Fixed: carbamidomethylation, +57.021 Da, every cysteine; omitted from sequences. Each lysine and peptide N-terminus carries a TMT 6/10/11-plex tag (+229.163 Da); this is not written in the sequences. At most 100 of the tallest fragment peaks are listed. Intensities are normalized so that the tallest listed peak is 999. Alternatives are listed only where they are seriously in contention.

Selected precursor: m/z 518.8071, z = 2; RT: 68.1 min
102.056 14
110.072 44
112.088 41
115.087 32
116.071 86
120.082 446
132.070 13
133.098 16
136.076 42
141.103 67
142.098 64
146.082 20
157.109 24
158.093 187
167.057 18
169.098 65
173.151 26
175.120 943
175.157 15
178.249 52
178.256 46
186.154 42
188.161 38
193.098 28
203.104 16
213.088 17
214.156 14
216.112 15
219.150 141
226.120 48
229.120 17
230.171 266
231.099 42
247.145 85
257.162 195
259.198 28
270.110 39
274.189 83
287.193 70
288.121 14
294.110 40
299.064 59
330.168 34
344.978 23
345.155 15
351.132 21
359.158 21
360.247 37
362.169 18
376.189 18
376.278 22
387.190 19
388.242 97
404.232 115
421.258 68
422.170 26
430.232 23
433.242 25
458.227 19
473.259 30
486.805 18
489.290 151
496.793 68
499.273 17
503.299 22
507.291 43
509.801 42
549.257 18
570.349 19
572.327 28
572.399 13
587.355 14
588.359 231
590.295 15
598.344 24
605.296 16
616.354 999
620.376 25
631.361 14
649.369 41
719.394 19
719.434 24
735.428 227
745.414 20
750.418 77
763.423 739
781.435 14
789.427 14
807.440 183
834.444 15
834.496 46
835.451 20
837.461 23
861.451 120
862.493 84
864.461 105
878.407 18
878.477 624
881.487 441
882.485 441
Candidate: GTEVFVR
Confidence in the match: 0.90
Alternatives: none in contention
Formula: C44[13C]4H78N11[15N]O13
Share of listed intensity explained: 62%
Bond coverage: 5 of 6
Source protein: FeoA family protein (Dhaf_3460, B8FQ17)
Ions assigned: 102.056 immonium E | 112.088 immonium R-NH3 | 120.082 immonium F | 157.109 y(1)-H2O | 158.093 y(1)-NH3 | 175.120 y(1) | 203.104 internal TE-CO | 213.088 internal TE-H2O | 219.150 internal VF-CO | 229.120 internal EV | 230.171 intact tag | 231.099 internal TE | 247.145 internal VF | 257.162 y(2)-NH3 | 259.198 a(1) | 274.189 y(2) | 287.193 b(1) | 330.168 internal TEV | 360.247 a(2) | 376.189 internal EVF | 388.242 b(2) | 404.232 y(3)-NH3 | 421.258 y(3) | 489.290 a(3) | 499.273 b(3)-H2O | 503.299 y(4)-NH3 | 509.801 precursor-H2O^2 | 588.359 a(4) | 598.344 b(4)-H2O | 616.354 b(4) | 631.361 y(5)-H2O | 649.369 y(5) | 735.428 a(5) | 745.414 b(5)-H2O | 750.418 y(6) | 763.423 b(5) | 834.496 a(6) | 862.493 b(6)

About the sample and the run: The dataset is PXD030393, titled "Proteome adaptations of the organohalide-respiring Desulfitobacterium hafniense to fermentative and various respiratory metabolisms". The sample comes from Desulfitobacterium hafniense DCB-2. Proteins were cut into peptides with trypsin. Spectra were acquired by HCD fragmentation; the instrument was Orbitrap Fusion Lumos.